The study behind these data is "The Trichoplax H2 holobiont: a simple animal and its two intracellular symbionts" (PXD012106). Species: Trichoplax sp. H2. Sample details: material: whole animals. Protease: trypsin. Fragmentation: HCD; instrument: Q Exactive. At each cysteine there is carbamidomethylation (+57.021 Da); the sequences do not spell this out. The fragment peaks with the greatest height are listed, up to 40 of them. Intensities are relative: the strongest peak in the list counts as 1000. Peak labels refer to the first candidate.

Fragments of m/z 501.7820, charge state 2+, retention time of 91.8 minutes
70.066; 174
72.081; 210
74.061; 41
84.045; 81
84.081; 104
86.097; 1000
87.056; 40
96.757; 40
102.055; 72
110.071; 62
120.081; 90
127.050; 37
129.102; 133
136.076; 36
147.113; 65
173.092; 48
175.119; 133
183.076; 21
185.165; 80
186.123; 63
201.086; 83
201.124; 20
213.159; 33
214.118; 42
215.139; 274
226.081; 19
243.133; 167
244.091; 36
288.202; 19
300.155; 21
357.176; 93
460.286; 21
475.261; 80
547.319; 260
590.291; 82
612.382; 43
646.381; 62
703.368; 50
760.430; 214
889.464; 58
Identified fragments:
m/z 175.119: y1 +R
m/z 288.202: y2 +L
m/z 460.286: y4 +TA
m/z 547.319: y5 +S
m/z 646.381: y6 +V
m/z 760.430: y7 +N
m/z 889.464: y8 +E
m/z 243.133: b2 +IE
m/z 357.176: b3 +N
m/z 215.139: a2
m/z 173.092: internal TA
m/z 186.123: internal NV-CO
m/z 214.118: internal NV
m/z 226.081: internal EN-H2O
m/z 244.091: internal EN
m/z 72.081: V immonium
m/z 74.061: T immonium
m/z 84.045: E-H2O immonium
m/z 86.097: L/I immonium
m/z 87.056: N immonium
m/z 102.055: E immonium
First choice: IENVSTALR (confident, 99%)
Modified residues: none
Mass error: -1.1 ppm